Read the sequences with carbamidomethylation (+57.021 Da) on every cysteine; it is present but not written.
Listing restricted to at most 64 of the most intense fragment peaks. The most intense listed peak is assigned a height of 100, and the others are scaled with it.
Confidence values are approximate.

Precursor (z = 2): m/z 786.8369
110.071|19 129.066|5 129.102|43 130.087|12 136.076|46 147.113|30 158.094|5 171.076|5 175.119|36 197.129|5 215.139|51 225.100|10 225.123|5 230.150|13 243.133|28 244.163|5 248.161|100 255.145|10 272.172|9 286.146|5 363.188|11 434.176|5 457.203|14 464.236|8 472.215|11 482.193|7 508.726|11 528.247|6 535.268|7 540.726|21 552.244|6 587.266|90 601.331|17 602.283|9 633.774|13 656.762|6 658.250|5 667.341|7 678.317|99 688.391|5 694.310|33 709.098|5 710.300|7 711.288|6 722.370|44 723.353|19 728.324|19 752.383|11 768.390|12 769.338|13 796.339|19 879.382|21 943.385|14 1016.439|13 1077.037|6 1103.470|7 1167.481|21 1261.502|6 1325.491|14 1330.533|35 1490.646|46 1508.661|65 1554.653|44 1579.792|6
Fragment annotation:
- 147.113: y(1) +K
- 248.161: y(2) +T
- 363.188: y(3) +D
- 464.236: y(4) +T
- 535.268: y(5) +A
- 796.339: y(7) +TC
- 943.385: y(8) +M(ox)
- 540.726: y(9)²⁺ +H
- 1167.481: y(10) +S
- 1330.533: y(11) +Y
- 243.133: b(2) +EI
- 129.102: y(1)-H2O
- 130.087: y(1)-NH3
- 230.150: y(2)-H2O
- 879.382: y(8)-CH4SO
- 1016.439: y(9)-CH4SO
- 508.726: y(9)-CH4SO²⁺
- 656.762: y(11)-H2O²⁺
- 225.123: b(2)-H2O
- 215.139: a(2)
- 110.071: H immonium
- 136.076: Y immonium
Candidate sequences:
  EIYSHM(ox)TCATDTK (0.99)
PTMs: oxidation on M6 | Precursor error: -0.2 ppm | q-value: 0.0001 | Protein match: Guanine nucleotide-binding protein G(T) subunit alpha-2 isoform X1 (gnat2, A0AC58G638) | Protein positions: 318-330 | Organism: Danio rerio | Precursor neutral mass: 1571.659 Da | Residues the ladder does not order: E1-I2, T7-C8

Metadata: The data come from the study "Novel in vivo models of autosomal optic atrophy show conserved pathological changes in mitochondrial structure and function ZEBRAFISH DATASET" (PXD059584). The biological material was derived from Danio rerio. Experimental condition: material: larval heads. Digest: trypsin. Analysis was carried out on Q Exactive. Processing: isotope clusters collapsed and converted to charge 1; other peaks left as measured.